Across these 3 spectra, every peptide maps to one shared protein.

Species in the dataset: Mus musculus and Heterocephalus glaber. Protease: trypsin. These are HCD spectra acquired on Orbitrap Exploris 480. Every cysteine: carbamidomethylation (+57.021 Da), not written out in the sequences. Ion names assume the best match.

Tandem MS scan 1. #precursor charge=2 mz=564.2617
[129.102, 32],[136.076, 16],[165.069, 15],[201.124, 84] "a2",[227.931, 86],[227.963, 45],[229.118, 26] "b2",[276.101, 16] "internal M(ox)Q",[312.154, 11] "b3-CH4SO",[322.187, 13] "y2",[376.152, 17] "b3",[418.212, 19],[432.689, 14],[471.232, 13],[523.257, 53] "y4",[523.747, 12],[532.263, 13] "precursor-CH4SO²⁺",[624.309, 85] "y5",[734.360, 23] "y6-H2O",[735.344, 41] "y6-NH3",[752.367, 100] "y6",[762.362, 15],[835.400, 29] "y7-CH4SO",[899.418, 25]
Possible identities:
1. DLM(ox)QTSNFR	near certain

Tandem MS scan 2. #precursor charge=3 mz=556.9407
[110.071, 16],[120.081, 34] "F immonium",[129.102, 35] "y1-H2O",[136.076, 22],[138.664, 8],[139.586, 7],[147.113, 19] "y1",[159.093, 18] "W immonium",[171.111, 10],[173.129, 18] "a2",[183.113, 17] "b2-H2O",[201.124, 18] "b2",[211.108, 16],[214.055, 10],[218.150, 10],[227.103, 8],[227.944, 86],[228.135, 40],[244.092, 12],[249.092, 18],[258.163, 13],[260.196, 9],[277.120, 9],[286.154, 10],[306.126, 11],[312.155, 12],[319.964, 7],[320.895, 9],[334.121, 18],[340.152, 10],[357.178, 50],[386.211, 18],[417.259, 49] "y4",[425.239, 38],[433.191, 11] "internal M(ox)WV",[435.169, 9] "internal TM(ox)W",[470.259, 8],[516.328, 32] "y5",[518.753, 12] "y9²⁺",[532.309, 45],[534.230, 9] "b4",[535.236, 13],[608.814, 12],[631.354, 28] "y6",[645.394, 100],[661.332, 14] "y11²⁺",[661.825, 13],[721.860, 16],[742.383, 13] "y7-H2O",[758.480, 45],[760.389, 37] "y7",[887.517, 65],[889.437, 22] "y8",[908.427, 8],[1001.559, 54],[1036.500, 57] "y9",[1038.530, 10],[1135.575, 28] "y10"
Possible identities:
1. VTM(ox)WVFEEDVGGRK	near certain
Apparently also in the isolation window: INEILSNALK [z=2] - b2 228.135 | y2 260.196 | b3 357.178 | b4 470.259 | y5 532.309 | y6 645.394 | y7 758.480 | y8 887.517 | y9 1001.559

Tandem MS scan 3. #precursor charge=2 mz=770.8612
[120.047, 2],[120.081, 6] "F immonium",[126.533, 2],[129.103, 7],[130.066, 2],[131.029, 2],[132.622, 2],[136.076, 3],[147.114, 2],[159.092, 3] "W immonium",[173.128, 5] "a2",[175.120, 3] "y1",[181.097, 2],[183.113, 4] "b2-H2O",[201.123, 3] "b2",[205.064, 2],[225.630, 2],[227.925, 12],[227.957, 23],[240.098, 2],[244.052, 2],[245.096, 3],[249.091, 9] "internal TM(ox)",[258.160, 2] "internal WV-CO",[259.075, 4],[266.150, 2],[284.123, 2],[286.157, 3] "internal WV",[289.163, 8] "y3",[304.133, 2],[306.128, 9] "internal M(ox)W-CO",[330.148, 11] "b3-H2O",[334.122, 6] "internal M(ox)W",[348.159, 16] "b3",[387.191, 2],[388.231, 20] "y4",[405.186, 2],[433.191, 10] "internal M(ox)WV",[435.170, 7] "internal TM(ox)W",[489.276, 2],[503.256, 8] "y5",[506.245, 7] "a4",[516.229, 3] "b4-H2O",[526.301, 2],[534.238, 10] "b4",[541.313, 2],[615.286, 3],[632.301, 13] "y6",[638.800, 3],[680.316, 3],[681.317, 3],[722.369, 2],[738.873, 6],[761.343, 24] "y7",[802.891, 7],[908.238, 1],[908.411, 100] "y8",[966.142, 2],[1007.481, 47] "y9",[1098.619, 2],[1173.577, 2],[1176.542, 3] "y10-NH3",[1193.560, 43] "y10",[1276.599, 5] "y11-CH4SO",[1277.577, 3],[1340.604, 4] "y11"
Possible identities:
1. VTM(ox)WVFEEDVGGR	near certain

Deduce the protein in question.
Glycerol-3-phosphate dehydrogenase [NAD(+)] (GPD1, G5AU03, Heterocephalus glaber).

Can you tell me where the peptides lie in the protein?
VTMWVFEEDVGGR (36-48), VTMWVFEEDVGGRK (36-49), DLMQTSNFR (179-187).

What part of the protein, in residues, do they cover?
In residues: 23 of 349, or 7%.